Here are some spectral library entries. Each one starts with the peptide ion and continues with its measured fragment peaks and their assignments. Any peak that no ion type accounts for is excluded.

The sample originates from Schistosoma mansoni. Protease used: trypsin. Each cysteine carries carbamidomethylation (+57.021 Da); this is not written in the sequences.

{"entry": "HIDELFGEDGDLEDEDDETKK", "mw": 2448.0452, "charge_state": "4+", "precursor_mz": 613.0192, "mz": [173.06,187.07,205.10,223.16,227.07,230.15,243.13,245.08,251.15,275.21,284.09,288.08,302.10,348.17,358.16,366.18,376.26,467.23,495.22,505.30,580.31,590.29,608.30,620.33,735.35,755.38,812.39,846.39,864.40,961.41,979.42,1090.45,1108.46,1221.55,1393.59], "intensity": [69,182,62,273,71,69,62,101,325,82,54,237,56,159,87,149,119,96,901,88,291,73,999,134,209,112,109,78,223,52,742,235,664,311,70], "ion": ["internal DG","internal GE","internal FG","a2","internal DE-H2O","internal TK","internal EL","internal DE","b2","y2","internal GED-H2O","internal DGD","internal GED","b3-H2O","internal IDE","b3","y3","a4","b4","y4","a5","b5-H2O","b5","y5","y6","b6","b7","y7-H2O","y7","y8-H2O","y8","y9-H2O","y9","y10","y12"]}
ID confidence: 99%

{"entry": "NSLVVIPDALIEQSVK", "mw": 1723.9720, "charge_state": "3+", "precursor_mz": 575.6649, "mz": [129.10,130.09,147.11,171.15,185.17,199.14,201.12,202.08,213.09,213.16,284.12,297.16,312.23,315.17,333.21,397.21,414.24,461.27,495.29,513.30,590.32,703.40,816.48,887.52,1002.55,1099.59], "intensity": [701,103,197,104,140,104,163,191,462,128,402,302,219,999,121,424,610,186,107,389,866,748,300,358,290,644], "ion": ["y1-H2O","y1-NH3","y1","internal VV-CO","internal LV-CO","internal VV","internal SL","b2","internal PD","internal LV","internal PDA","b3-H2O","internal LVV","b3","y3","b4-NH3","b4","y4","b5-H2O","b5","y5","y6","y7","y8","y9","y10"]}
ID confidence: 99%